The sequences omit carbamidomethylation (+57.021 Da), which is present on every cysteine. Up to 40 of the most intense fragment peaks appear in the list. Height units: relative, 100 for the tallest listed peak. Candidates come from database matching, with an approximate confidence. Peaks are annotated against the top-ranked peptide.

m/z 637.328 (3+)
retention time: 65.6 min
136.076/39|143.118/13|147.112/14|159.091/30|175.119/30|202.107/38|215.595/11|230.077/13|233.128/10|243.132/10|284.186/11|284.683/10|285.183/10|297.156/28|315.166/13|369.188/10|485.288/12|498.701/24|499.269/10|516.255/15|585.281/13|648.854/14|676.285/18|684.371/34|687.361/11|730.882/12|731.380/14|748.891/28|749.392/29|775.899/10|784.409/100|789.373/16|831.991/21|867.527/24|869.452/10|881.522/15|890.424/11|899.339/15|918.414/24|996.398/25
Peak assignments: 159.091 -> imm. W; 175.119 -> y1; 230.077 -> b3; 499.269 -> y8^2; 648.854 -> y10^2; 684.371 -> y11^2; 748.891 -> y12^2; 749.392 -> y12^2+i; 775.899 -> y13-17^2; 784.409 -> y13^2
ID: GDGIAEAWLGHPIFRDR
Est. probability: 0.99
Close rivals: none found
Modified residues: none
Theoretical neutral mass: 1908.9595 Da
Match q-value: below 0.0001
Protein: Photosystem II CP47 reaction center protein (psbB, D1J718)
Stretches of unproven order: G1-G3, W8-L9, G10-D16

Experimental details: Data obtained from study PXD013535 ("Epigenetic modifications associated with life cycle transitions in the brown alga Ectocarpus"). In terms of species, the sample is from Ectocarpus siliculosus. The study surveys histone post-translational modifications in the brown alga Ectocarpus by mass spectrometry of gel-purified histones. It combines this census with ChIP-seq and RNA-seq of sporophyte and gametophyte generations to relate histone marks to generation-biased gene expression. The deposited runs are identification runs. Conditions of this sample: strain: Ec32; material: histones from isolated nuclei; extract: acid-extracted histones, SDS-PAGE gel band, protease digest. Digestion protease: trypsin. Mass spectrometer: Q Exactive HF-X. Fragmentation method: HCD.